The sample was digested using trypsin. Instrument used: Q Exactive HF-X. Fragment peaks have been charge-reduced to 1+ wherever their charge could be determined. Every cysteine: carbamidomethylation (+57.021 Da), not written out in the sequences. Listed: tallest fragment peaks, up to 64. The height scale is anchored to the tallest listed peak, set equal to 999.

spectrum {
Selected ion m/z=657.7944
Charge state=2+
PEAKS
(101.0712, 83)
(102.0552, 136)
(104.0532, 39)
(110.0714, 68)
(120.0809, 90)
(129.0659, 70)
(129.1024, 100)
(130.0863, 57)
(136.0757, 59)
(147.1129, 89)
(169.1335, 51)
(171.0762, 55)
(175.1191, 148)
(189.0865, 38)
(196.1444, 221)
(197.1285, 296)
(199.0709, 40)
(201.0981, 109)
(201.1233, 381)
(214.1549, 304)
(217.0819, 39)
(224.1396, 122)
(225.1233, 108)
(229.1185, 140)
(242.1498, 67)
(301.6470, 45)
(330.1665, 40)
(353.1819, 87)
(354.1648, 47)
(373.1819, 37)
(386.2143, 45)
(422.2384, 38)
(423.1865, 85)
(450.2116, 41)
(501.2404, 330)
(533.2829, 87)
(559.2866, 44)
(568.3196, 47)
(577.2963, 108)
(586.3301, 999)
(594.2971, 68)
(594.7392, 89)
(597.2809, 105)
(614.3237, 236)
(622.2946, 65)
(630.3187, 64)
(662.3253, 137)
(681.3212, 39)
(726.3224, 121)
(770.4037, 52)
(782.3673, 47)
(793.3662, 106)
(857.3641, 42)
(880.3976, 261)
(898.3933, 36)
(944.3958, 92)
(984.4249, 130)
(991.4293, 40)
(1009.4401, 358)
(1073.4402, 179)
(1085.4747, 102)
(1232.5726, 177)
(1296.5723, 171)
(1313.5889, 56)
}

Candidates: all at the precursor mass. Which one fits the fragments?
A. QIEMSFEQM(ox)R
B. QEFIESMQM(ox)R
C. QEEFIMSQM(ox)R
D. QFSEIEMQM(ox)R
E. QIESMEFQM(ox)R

QIESMEFQM(ox)R, choice E. Series b and y, matched ions: 6 for A, 2 for B, 2 for C, 2 for D and 8 for E.

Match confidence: 99%
Fragment ions: [(101.0712, "a1"), (102.0552, "immonium E"), (104.0532, "immonium M"), (120.0809, "immonium F"), (175.1191, "y1"), (214.1549, "a2"), (224.1396, "b2-H2O"), (225.1233, "b2-NH3"), (242.1498, "b2"), (330.1665, "internal IES"), (353.1819, "b3-H2O"), (354.1648, "b3-NH3"), (386.2143, "y3-CH4SO"), (450.2116, "y3"), (533.2829, "y4-CH4SO"), (597.2809, "y4"), (662.3253, "y5-CH4SO"), (726.3224, "y5"), (793.3662, "y6-CH4SO"), (857.3641, "y6"), (880.3976, "y7-CH4SO"), (944.3958, "y7"), (1009.4401, "y8-CH4SO"), (1073.4402, "y8")]